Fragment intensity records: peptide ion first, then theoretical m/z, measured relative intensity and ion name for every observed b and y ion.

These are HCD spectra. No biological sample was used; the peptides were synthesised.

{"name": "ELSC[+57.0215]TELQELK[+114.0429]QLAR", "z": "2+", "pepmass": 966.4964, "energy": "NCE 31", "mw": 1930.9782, "ions": [[175.119, 220, "y1"], [243.134, 140, "b2"], [246.156, 350, "y2"], [330.166, 70, "b3"], [359.240, 250, "y3"], [487.299, 539, "y4"], [490.197, 40, "b4"], [591.244, 110, "b5"], [606.857, 40, "y9^2+"], [671.378, 30, "y10^2+"], [720.287, 140, "b6"], [721.902, 40, "y11^2+"], [729.437, 519, "y5"], [801.917, 150, "y12^2+"], [833.371, 60, "b7"], [842.521, 519, "y6"], [845.433, 200, "y13^2+"], [961.430, 70, "b8"], [971.563, 769, "y7"], [1090.472, 70, "b9"], [1099.622, 999, "y8"], [1203.556, 60, "b10"], [1212.706, 659, "y9"], [1341.749, 340, "y10"], [1442.796, 290, "y11"], [1602.827, 70, "y12"], [1689.859, 80, "y13"]]}

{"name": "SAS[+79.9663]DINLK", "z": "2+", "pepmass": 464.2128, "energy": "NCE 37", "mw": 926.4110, "ions": [[147.113, 999, "y1"], [159.076, 110, "b2"], [244.166, 70, "y4^2+"], [260.197, 500, "y2"], [374.240, 569, "y3"], [487.324, 490, "y4"], [602.351, 220, "y5"]]}

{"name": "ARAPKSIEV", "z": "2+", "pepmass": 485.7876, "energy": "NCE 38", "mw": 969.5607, "ions": [[118.086, 464, "y1"], [228.146, 333, "b2"], [247.129, 71, "y2"], [262.669, 95, "b5^2+"], [288.174, 440, "y5^2+"], [299.183, 511, "b3"], [306.185, 369, "b6^2+"], [362.727, 178, "b7^2+"], [396.235, 178, "b4"], [524.330, 999, "b5"], [575.340, 155, "y5"], [611.362, 761, "b6"], [724.446, 226, "b7"], [853.489, 95, "b8"]]}

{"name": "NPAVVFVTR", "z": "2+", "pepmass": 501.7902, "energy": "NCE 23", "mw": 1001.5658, "ions": [[175.119, 30, "y1"], [212.103, 410, "b2"], [276.167, 60, "y2"], [283.140, 330, "b3"], [311.190, 20, "y5^2+"], [375.235, 110, "y3"], [382.208, 330, "b4"], [444.769, 669, "y8^2+"], [481.277, 110, "b5"], [522.303, 519, "y4"], [621.372, 999, "y5"], [628.345, 40, "b6"], [720.440, 669, "y6"], [727.414, 20, "b7"], [791.477, 330, "y7"], [888.530, 20, "y8"]]}

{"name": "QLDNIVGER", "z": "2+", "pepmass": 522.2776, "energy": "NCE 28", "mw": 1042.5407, "ions": [[175.119, 133, "y1"], [242.150, 133, "b2"], [361.183, 899, "y3"], [460.251, 999, "y4"], [573.336, 233, "y5"], [687.378, 233, "y6"], [802.405, 766, "y7"], [915.489, 100, "y8"]]}

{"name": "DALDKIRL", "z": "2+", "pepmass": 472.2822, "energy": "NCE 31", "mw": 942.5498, "ions": [[132.102, 20, "y1"], [187.071, 320, "b2"], [265.195, 50, "y4^2+"], [288.203, 150, "y2"], [300.155, 70, "b3"], [322.708, 150, "y5^2+"], [379.250, 360, "y6^2+"], [401.287, 190, "y3"], [406.735, 50, "b7^2+"], [414.769, 250, "y7^2+"], [415.182, 20, "b4"], [529.382, 410, "y4"], [644.409, 999, "y5"], [656.361, 20, "b6"], [757.493, 390, "y6"], [828.530, 10, "y7"]]}

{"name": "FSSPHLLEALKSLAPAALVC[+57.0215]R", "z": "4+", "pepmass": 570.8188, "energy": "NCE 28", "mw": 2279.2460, "ions": [[175.119, 70, "y1"], [217.613, 60, "y3^2+"], [235.108, 70, "b2"], [274.155, 160, "y4^2+"], [309.673, 50, "y5^2+"], [335.150, 310, "y2"], [393.718, 440, "y7^2+"], [429.237, 10, "y8^2+"], [434.218, 999, "y3"], [456.235, 10, "b8^2+"], [491.753, 20, "b9^2+"], [498.949, 40, "b14^3+"], [531.300, 130, "b15^3+"], [547.302, 609, "y4"], [548.295, 180, "b10^2+"], [554.979, 20, "b16^3+"], [556.251, 30, "b5"], [578.658, 20, "b17^3+"], [593.342, 20, "y11^2+"], [612.343, 30, "b11^2+"], [618.339, 599, "y5"], [621.361, 50, "y17^3+"], [653.712, 20, "y18^3+"], [655.859, 10, "b12^2+"], [669.336, 50, "b6"], [682.722, 30, "y19^3+"], [689.376, 230, "y6"], [711.733, 70, "y20^3+"], [712.401, 110, "b13^2+"], [747.919, 549, "b14^2+"], [749.924, 40, "y14^2+"], [782.420, 90, "b7"], [786.429, 220, "y7"], [796.446, 30, "b15^2+"], [806.466, 30, "y15^2+"], [831.964, 360, "b16^2+"], [857.466, 50, "y8"], [867.483, 400, "b17^2+"], [911.462, 60, "b8"], [924.025, 60, "b18^2+"], [982.499, 80, "b9"], [1057.582, 20, "y10"], [1095.583, 140, "b10"]]}

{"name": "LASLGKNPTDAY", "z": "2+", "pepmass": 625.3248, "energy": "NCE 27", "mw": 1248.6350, "ions": [[182.081, 769, "y1"], [185.128, 999, "b2"], [253.118, 480, "y2"], [272.160, 559, "b3"], [368.145, 70, "y3"], [385.245, 70, "b4"], [441.756, 30, "b9^2+"], [442.266, 40, "b5"], [469.193, 20, "y4"], [489.748, 40, "y9^2+"], [499.269, 210, "b10^2+"], [533.264, 110, "y10^2+"], [534.788, 150, "b11^2+"], [566.246, 370, "y5"], [568.783, 10, "y11^2+"], [570.361, 80, "b6"], [680.289, 110, "y6"], [684.404, 120, "b7"], [781.457, 10, "b8"], [808.384, 120, "y7"], [865.405, 929, "y8"], [882.504, 110, "b9"], [978.489, 200, "y9"], [997.531, 250, "b10"], [1065.521, 649, "y10"], [1068.568, 210, "b11"], [1136.558, 120, "y11"]]}

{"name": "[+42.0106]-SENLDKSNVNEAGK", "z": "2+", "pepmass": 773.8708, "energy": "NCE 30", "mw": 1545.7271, "ions": [[130.050, 230, "b1"], [147.113, 220, "y1"], [204.134, 689, "y2"], [259.092, 120, "b2"], [275.171, 649, "y3"], [373.135, 999, "b3"], [404.214, 270, "y4"], [473.751, 150, "y9^2+"], [486.219, 240, "b4"], [518.257, 410, "y5"], [531.265, 210, "y10^2+"], [587.807, 170, "y11^2+"], [601.246, 60, "b5"], [617.325, 170, "y6"], [636.789, 90, "b11^2+"], [644.828, 280, "y12^2+"], [709.350, 180, "y13^2+"], [731.368, 240, "y7"], [816.373, 60, "b7"], [818.400, 809, "y8"], [930.416, 100, "b8"], [946.495, 280, "y9"], [1029.485, 110, "b9"], [1061.522, 969, "y10"], [1143.528, 70, "b10"], [1174.606, 200, "y11"], [1272.570, 80, "b11"], [1288.649, 50, "y12"]]}